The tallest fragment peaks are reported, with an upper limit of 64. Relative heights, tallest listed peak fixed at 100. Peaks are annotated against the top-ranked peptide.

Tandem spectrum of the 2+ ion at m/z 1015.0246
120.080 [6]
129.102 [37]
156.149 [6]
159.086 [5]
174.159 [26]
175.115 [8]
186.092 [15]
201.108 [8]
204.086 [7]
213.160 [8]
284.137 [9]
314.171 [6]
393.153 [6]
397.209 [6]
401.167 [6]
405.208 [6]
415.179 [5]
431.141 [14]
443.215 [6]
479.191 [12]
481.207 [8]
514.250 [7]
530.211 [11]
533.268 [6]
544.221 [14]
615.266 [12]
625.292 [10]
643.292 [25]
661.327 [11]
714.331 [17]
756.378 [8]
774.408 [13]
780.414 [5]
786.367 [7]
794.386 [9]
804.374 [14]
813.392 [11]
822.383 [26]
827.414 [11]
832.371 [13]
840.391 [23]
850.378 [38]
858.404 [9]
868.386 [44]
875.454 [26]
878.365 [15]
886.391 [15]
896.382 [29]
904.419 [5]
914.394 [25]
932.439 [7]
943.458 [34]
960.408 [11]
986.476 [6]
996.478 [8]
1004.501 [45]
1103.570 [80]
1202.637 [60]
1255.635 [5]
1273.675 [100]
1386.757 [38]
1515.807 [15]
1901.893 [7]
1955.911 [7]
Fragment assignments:
y3	405.21
y4	533.27
y5	661.33
y6	774.41
y7	875.45
y8	1004.50
y9	1103.57
y10	1202.64
y11	1273.68
y12	1386.76
y13	1515.81
b2	213.16
b4	443.22
b5	514.25
b6	643.29
b7	756.38
b8	827.41
b12	1255.64
internal-AEI	314.17
internal-VDDA	401.17
internal-DDAE	431.14
Plausible peptides:
* IVDDAEIAVVETLQQTER, 0.99
Mods: none
Molecular formula: C86H145N23O33
Monoisotopic mass: 2028.0375 Da
Explained intensity: 46%
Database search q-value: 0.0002
Measured neutral mass: 2028.035 Da
Residues whose order the peaks leave open: I1-V2, T16-R18

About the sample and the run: The digest was prepared with trypsin.